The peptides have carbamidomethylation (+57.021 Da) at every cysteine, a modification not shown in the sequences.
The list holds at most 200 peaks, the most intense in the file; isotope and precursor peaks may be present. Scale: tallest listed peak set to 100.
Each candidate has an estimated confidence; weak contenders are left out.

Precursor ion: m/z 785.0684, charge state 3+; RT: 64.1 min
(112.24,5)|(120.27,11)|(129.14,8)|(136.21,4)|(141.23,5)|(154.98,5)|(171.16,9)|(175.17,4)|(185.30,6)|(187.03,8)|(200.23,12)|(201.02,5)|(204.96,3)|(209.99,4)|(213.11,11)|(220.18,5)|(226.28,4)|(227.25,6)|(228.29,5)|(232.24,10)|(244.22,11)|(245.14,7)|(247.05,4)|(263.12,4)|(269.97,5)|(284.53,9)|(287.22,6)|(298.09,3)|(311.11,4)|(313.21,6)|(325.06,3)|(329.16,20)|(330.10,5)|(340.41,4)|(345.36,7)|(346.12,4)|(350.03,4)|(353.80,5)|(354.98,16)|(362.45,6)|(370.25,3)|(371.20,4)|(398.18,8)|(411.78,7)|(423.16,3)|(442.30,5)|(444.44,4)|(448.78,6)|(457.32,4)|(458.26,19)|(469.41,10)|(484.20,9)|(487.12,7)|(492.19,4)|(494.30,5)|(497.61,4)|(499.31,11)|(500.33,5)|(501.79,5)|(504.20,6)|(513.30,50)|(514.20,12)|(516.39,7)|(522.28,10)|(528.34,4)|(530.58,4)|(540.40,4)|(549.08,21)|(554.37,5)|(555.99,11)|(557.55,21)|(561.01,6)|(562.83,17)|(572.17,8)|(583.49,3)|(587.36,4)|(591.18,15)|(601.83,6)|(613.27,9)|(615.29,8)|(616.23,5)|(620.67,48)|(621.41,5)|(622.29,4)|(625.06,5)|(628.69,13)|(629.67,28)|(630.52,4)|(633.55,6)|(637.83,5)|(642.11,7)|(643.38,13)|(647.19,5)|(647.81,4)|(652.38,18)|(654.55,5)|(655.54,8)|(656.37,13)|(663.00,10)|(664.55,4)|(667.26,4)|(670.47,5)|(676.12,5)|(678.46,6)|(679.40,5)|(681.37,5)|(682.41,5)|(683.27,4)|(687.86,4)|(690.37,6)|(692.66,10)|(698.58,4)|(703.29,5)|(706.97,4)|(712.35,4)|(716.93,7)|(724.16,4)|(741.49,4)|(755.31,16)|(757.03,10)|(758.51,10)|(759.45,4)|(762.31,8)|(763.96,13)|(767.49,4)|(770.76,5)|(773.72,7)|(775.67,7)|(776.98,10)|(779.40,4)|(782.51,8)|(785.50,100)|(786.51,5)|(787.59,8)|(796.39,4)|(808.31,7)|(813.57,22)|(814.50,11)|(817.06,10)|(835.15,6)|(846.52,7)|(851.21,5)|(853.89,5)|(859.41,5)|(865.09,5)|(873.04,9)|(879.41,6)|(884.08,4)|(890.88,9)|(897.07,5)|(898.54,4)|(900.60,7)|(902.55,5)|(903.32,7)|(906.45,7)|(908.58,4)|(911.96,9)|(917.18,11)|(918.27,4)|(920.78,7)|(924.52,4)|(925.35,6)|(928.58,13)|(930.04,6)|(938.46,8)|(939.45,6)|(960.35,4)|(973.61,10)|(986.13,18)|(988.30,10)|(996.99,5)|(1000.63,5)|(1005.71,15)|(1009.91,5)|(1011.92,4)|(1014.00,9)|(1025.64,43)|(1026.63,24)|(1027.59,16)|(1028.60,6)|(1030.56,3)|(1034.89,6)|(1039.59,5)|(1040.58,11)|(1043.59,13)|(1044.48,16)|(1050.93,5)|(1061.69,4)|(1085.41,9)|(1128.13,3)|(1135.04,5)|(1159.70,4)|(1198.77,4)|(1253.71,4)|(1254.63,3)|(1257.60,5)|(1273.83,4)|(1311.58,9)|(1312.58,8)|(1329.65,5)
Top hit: QVQRPDDGFVDAPDGQAVLLGR, probability 0.99
Mods: none; Intensity explained: 19%; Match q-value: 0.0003; Species: Methylorubrum extorquens; Neutral mass: 2352.183 Da; Stretches of unproven order: Q1-P5, D6-F9, V10-D11, G15-A17
Annotated peaks: 513.30 [y10^2+ or b9-18^2+], 1025.64 [y10], 629.67 [b11^2+], 1026.63 [y10 isotope], 813.57 [y8], 557.55 [y5], 549.08 [y11^2+], 458.26 [y4], 928.58 [y9], 1043.59 [b9], 200.23 [a2], 814.50 [y8 isotope], 232.24 [y2], 873.04 [y17^2+], 345.36 [y3], 1257.60 [b11], 494.30 [b4-18], 1061.69 [b20^2+], 175.17 [y1]

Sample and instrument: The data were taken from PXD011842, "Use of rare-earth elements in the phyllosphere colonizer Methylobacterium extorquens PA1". Sample: Methylorubrum extorquens PA1. Recorded for this sample: strain: PA1; material: bacterial cells. Enzymatic digestion was performed using trypsin. Note that the data were acquired on Orbitrap Fusion with HCD fragmentation. MS2 resolution: low (0.5 m/z tolerance).